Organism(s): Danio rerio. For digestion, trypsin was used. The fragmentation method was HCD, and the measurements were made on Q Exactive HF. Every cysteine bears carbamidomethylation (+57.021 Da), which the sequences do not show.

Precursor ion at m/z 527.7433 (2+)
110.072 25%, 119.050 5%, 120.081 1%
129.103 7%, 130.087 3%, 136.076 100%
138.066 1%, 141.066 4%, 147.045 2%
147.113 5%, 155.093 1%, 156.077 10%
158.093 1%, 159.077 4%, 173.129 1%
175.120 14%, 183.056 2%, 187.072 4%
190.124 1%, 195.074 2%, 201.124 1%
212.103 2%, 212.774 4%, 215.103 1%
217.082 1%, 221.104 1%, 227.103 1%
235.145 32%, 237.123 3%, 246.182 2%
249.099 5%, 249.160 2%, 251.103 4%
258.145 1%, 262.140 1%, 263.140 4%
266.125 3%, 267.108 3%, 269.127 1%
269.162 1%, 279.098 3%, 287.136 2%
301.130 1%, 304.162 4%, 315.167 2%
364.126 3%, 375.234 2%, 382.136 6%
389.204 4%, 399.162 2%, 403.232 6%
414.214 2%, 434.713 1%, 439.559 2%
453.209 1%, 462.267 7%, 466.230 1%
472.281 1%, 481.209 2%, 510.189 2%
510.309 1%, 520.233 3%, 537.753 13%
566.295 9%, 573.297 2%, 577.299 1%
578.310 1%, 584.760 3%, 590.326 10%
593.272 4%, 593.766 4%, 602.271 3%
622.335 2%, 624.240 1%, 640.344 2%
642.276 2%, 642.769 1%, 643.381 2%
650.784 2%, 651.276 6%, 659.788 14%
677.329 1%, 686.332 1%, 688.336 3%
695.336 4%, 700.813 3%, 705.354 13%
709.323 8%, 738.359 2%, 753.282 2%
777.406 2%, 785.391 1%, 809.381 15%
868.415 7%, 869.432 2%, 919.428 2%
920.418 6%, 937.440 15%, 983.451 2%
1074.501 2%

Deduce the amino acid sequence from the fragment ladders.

The 2+ precursor ion, m/z 527.7433, has neutral mass 1053.472 Da.

y ladder, read from the C-terminal end, beginning with water plus a proton (19.018):
y1 175.120: +156.102 = R
y3 375.234: +200.114 = possibly L/I + S, or T + V
y4 462.267: +87.033 = S
y5 590.326: +128.059 = Q
y6 705.354: +115.028 = D
y7 868.415: +163.061 = Y
y8 983.451: +115.036 = D
Spacing between the final y ion and MH+: 71.03 = A

That gives ADYDQS<gap 200.114>R; these steps do not settle the rest.

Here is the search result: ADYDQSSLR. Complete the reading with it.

The gap of 200.114 is SL, calculated 200.116.
Its calculated mass is 1053.473 Da, and the precursor gives 1053.472.

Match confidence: very strong, 99%
Labelled peaks:
175.120,y1
375.234,y3
462.267,y4
590.326,y5
705.354,y6
868.415,y7
434.713,y7^2+
983.451,y8
187.072,b2
158.093,y1-17
573.297,y5-17
688.336,y6-17
159.077,a2
136.076,immonium Y
Probably co-isolated: YVDEHQNEYVER/3 at m/z 527.57, with b2 263.140, y2 304.162, y3 403.232, y4 566.295, y5 695.336, y6 809.381, y7 937.440, y8 1074.501